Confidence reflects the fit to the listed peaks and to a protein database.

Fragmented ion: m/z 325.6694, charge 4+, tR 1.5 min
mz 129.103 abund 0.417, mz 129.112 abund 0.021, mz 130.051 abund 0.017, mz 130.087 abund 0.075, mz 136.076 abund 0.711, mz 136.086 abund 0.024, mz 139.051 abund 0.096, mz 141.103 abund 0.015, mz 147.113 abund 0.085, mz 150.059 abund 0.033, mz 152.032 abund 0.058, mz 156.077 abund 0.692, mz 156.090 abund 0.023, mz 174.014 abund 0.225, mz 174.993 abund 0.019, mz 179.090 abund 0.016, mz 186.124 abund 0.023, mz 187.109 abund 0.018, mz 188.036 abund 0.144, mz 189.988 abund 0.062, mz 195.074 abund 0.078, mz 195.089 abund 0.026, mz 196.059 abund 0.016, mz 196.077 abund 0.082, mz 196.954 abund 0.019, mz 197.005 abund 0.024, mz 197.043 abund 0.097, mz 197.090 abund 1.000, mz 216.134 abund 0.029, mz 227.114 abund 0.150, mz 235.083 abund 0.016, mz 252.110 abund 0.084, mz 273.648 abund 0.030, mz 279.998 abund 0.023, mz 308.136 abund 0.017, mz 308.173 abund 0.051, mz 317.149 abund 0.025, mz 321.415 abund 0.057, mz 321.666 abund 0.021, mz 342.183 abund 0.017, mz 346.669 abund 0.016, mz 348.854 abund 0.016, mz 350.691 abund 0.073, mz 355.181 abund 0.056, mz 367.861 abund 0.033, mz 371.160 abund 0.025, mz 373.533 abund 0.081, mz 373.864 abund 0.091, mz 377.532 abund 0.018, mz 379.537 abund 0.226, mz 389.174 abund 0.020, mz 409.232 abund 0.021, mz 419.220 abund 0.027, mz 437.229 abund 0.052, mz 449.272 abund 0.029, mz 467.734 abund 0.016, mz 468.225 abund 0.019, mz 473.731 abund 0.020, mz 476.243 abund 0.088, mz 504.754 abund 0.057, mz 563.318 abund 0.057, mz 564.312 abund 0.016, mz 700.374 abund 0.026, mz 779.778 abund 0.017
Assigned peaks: y1-H2O (129.103); y1-NH3 (130.087); Imm-Y (136.076); y1 (147.113); y4-H2O²⁺ (216.134); y5-NH3²⁺ (273.648); prec-NH3⁴⁺ (321.415); prec-NH3⁴⁺ 13C (321.666); y6-NH3²⁺ (342.183); y6²⁺ (350.691); y10³⁺ (379.537); y7²⁺ (419.220); GKNH internal (437.229); y4 (449.272); y8-NH3²⁺ (467.734); y8²⁺ (476.243); y5 (563.318); y6 (700.374)
Sequences that fit:
1) YGKNHHNSSKK - confident, 99%
Mods: none
Formula: C55H86N20O17
Calculated monoisotopic mass: 1298.6480 Da
Backbone bonds with an ion: 7 of 10
From protein: Filaggrin (FLG, P20930)
Taxon: Homo sapiens
Measured neutral mass: 1298.648 Da

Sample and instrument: The analysed material came from Homo sapiens. Spike-in SILAC with a heavy reference mix; peptides were fractionated (SCX/SAX) for the proteome and enriched on TiO2 for phosphopeptides; analysed on a Q Exactive. Recorded for this sample: material: cultured cells; health: ovarian cancer; strain: OVAS; method: spike-in SILAC, Q Exactive. The fragmentation method was HCD.